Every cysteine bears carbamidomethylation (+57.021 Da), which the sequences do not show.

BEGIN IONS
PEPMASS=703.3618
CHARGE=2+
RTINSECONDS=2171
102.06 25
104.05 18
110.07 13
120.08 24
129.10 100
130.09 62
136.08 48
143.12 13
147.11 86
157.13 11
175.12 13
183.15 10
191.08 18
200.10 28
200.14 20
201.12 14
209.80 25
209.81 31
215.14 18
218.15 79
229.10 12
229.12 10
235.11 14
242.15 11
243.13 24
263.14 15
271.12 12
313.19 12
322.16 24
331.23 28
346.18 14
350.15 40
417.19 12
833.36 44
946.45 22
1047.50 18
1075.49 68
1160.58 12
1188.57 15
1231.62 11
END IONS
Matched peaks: {"y1": 147.11, "y2": 218.15, "y3": 331.23, "b7": 833.36, "b7++": 417.19, "b8": 946.45, "b9": 1075.49, "b10": 1188.57, "y1-H2O": 129.10, "y1-NH3": 130.09, "y2-H2O": 200.14, "y2-NH3": 201.12, "b2-NH3": 271.12, "a9": 1047.50, "a10": 1160.58, "internal LE-CO": 215.14, "internal EV": 229.12, "internal LE": 243.13, "immonium E": 102.06, "immonium M": 104.05}
Match: MRGEVEMLELAK [good]
Monoisotopic mass: 1404.7105 Da
Error: -1.0 ppm
Share of listed intensity explained: 64%
Backbone bonds with an ion: 5 of 11
Species: Macrostomum lignano

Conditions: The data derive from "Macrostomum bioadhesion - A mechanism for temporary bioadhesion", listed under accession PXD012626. The biological source of the sample is Macrostomum lignano. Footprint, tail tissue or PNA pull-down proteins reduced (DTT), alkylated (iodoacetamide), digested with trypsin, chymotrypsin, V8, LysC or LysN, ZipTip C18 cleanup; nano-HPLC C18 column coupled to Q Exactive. Conditions of this sample: strain: DV1. Proteolysis was carried out with trypsin. Instrument used: Q Exactive. Fragmentation used: HCD.